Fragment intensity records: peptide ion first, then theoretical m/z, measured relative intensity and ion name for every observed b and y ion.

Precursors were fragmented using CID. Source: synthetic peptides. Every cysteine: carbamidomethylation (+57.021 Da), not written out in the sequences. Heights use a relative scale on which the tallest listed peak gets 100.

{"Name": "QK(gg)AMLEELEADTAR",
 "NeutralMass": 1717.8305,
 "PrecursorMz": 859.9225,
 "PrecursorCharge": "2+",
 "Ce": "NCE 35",
 "msms": [[246.156, 2.0, "y2"], [347.204, 32.0, "y3"], [371.204, 5.0, "b2"], [442.241, 7.0, "b3"], [452.722, 1.0, "y8++"], [462.231, 33.0, "y4"], [472.729, 2.0, "b7++"], [517.243, 1.0, "y9++"], [533.268, 67.0, "y5"], [573.281, 3.0, "b4"], [573.786, 2.0, "y10++"], [593.792, 3.0, "b9++"], [629.311, 2.0, "b10++"], [639.306, 3.0, "y11++"], [662.310, 71.0, "y6"], [674.824, 2.0, "y12++"], [686.365, 5.0, "b5"], [686.824, 2.0, "b11++"], [737.348, 1.0, "b12++"], [772.867, 4.0, "b13++"], [775.394, 43.0, "y7"], [795.893, 17.0, "y13++"], [815.408, 8.0, "b6"], [904.437, 72.0, "y8"], [944.451, 5.0, "b7"], [1033.480, 100.0, "y9"], [1057.535, 11.0, "b8"], [1146.564, 67.0, "y10"], [1186.577, 6.0, "b9"], [1257.614, 3.0, "b10"], [1277.604, 41.0, "y11"], [1348.641, 56.0, "y12"], [1372.641, 3.0, "b11"], [1473.689, 1.0, "b12"]]}

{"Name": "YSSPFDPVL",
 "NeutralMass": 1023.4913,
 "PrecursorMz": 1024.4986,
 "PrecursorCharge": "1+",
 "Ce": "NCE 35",
 "msms": [[328.223, 7.0, "y3"], [443.250, 9.0, "y4"], [582.256, 2.0, "b5"], [687.371, 73.0, "y6"], [697.283, 80.0, "b6"], [774.403, 51.0, "y7"], [794.336, 2.0, "b7"], [861.435, 1.0, "y8"], [893.404, 100.0, "b8"]]}

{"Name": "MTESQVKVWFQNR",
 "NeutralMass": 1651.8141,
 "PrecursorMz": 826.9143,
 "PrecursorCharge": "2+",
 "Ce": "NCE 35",
 "msms": [[289.162, 3.4, "y2"], [362.138, 3.4, "b3"], [417.220, 8.6, "y3"], [425.222, 3.4, "y6++"], [449.170, 5.2, "b4"], [452.234, 3.4, "b8++"], [538.804, 3.4, "y8++"], [545.273, 5.2, "b9++"], [564.289, 37.9, "y4"], [577.229, 6.9, "b5"], [618.808, 1.7, "b10++"], [646.349, 37.9, "y10++"], [676.297, 29.3, "b6"], [682.837, 3.4, "b11++"], [710.870, 19.0, "y11++"], [739.858, 3.4, "b12++"], [750.368, 100.0, "y5"], [761.394, 10.3, "y12++"], [804.392, 22.4, "b7"], [849.437, 67.2, "y6"], [903.460, 37.9, "b8"], [977.532, 74.1, "y7"], [1076.600, 31.0, "y8"], [1089.540, 13.8, "b9"], [1204.659, 5.2, "y9"], [1236.608, 3.4, "b10"], [1291.691, 5.2, "y10"], [1364.667, 1.7, "b11"], [1420.733, 5.2, "y11"]]}

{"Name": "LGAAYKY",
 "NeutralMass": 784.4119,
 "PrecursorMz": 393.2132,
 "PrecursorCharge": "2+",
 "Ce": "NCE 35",
 "msms": [[171.113, 59.0, "b2"], [182.081, 97.0, "y1"], [242.150, 34.0, "b3"], [272.642, 1.0, "y4++"], [302.676, 23.0, "b6++"], [308.160, 28.0, "y5++"], [310.176, 74.0, "y2"], [313.187, 25.0, "b4"], [336.671, 6.0, "y6++"], [473.239, 88.0, "y3"], [476.250, 35.0, "b5"], [544.277, 48.0, "y4"], [604.345, 45.0, "b6"], [615.314, 100.0, "y5"], [672.335, 80.0, "y6"]]}

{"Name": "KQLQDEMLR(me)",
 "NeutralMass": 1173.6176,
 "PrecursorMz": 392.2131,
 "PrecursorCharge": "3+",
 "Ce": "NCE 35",
 "msms": [[185.626, 3.0, "b3++"], [189.135, 21.0, "y1"], [217.133, 13.0, "y3++"], [249.655, 33.0, "b4++"], [257.161, 4.0, "b2"], [281.655, 7.0, "y4++"], [302.219, 72.0, "y2"], [307.169, 19.0, "b5++"], [339.168, 25.0, "y5++"], [370.245, 56.0, "b3"], [371.690, 100.0, "b6++"], [403.197, 13.0, "y6++"], [433.259, 99.0, "y3"], [437.210, 40.0, "b7++"], [459.739, 13.0, "y7++"], [493.752, 4.0, "b8++"], [498.303, 21.0, "b4"], [523.769, 4.0, "y8++"], [562.302, 13.0, "y4"], [613.330, 14.0, "b5"], [677.329, 19.0, "y5"], [742.373, 11.0, "b6"]]}